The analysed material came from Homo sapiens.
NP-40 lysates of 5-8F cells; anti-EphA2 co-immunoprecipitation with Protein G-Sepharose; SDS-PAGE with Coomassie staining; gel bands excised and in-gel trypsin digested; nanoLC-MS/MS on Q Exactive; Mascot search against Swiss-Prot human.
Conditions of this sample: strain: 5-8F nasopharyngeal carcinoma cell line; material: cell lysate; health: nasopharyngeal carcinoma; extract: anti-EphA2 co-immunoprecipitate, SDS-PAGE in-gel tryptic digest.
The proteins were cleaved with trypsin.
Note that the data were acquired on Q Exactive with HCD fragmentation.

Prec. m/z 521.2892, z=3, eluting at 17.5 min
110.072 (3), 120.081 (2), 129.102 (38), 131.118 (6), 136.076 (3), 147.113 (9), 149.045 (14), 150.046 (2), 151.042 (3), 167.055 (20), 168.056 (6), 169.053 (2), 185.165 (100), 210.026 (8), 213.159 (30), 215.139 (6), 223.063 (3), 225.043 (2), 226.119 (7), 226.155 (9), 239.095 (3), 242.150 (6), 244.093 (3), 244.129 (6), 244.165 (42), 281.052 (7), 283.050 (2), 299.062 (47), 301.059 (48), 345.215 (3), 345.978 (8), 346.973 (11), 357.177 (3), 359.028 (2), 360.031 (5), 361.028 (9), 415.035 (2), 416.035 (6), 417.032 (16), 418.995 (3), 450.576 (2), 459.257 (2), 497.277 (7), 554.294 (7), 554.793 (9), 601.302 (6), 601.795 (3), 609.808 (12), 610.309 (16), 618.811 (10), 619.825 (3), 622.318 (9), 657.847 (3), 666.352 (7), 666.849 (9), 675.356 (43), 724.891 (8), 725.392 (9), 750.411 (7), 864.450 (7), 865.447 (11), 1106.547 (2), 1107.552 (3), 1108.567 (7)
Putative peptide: LVIQDKN(+0.98)KYNTPK
Estimated probability: 90%
Alternatives: none
Backbone bonds with an ion: 12 of 12; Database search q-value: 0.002; Taxon: Homo sapiens; Residues whose order the peaks leave open: none
Matched peaks: 185.165 = a(2), 675.356 = y(11) 2+, 244.165 = y(2), 129.102 = y(1)-H2O, 213.159 = b(2), 610.309 = y(10)-NH3 2+, 609.808 = y(10)-H2O 2+, 865.447 = y(7), 618.811 = y(10) 2+, 725.392 = y(12) 2+ isotope, 554.793 = y(9) 2+, 666.849 = y(11)-NH3 2+, 226.155 = y(2)-H2O, 622.318 = y(5), 147.113 = y(1), 724.891 = y(12) 2+, 750.411 = y(6), 666.352 = y(11)-H2O 2+, 497.277 = y(8) 2+, 1108.567 = y(9), 242.150 = int(IQ), 244.129 = int(DK), 136.076 = imm(Y), 345.215 = y(3), 244.093 = int(QD), 357.177 = int(IQD), 450.576 = y(11) 3+, 459.257 = y(4)